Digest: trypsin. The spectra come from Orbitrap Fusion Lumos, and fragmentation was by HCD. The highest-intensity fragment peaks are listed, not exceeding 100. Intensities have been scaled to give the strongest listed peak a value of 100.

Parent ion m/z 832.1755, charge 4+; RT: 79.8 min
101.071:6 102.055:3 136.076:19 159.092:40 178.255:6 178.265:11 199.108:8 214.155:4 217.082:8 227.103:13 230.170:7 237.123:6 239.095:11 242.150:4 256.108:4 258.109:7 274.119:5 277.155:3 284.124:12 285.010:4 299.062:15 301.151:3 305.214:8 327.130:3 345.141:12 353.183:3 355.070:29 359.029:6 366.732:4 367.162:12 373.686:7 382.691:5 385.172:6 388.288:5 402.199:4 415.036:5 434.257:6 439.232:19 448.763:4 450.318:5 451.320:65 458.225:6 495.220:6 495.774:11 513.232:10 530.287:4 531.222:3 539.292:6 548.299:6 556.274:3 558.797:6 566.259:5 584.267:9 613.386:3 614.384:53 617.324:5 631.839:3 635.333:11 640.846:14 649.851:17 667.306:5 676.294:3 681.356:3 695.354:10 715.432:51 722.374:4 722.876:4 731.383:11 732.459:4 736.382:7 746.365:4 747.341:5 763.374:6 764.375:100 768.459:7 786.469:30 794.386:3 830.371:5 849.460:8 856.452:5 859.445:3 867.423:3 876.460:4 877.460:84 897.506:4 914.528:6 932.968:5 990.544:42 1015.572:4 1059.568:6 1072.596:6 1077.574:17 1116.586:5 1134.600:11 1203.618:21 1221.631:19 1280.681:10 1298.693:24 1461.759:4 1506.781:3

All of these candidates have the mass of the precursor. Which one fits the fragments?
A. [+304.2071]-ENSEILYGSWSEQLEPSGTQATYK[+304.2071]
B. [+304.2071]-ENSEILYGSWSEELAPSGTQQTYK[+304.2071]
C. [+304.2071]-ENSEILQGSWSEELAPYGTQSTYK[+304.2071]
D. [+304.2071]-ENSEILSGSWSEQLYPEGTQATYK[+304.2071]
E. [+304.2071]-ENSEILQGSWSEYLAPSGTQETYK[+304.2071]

D, that is, [+304.2071]-ENSEILSGSWSEQLYPEGTQATYK[+304.2071].

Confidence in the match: very strong
Fragment matches:
451.320 y1
614.384 y2
715.432 y3
786.469 y4
914.528 y5
1015.572 y6
1072.596 y7
1298.693 y9
649.851 y9++
1461.759 y10
731.383 y10++
695.354 y22++++
434.257 b1
548.299 b2
635.333 b3
764.375 b4
877.460 b5
990.544 b6
1077.574 b7
1134.600 b8
1221.631 b9
768.459 y4-H2O
897.506 y5-NH3
448.763 y5-H2O++
1280.681 y9-H2O
640.846 y9-H2O++
722.374 y10-H2O++
530.287 b2-H2O
617.324 b3-H2O
746.365 b4-H2O
859.445 b5-H2O
1059.568 b7-H2O
1116.586 b8-H2O
1203.618 b9-H2O
736.382 a4
849.460 a5
199.108 internal PE-CO
214.155 internal QL-CO
217.082 internal SE
227.103 internal PE
242.150 internal QL
256.108 internal SW-H2O
258.109 internal EQ
274.119 internal SW
277.155 internal LY
284.124 internal PEG
301.151 internal TQA
327.130 internal SEQ-H2O
345.141 internal SEQ
385.172 internal PEGT
402.199 internal TQAT
458.225 internal SEQL
513.232 internal PEGTQ
531.222 internal WSEQ
584.267 internal PEGTQA
101.071 Q immonium
102.055 E immonium
136.076 Y immonium
159.092 W immonium
305.214 whole tag
722.876 y10-H2O++ M+1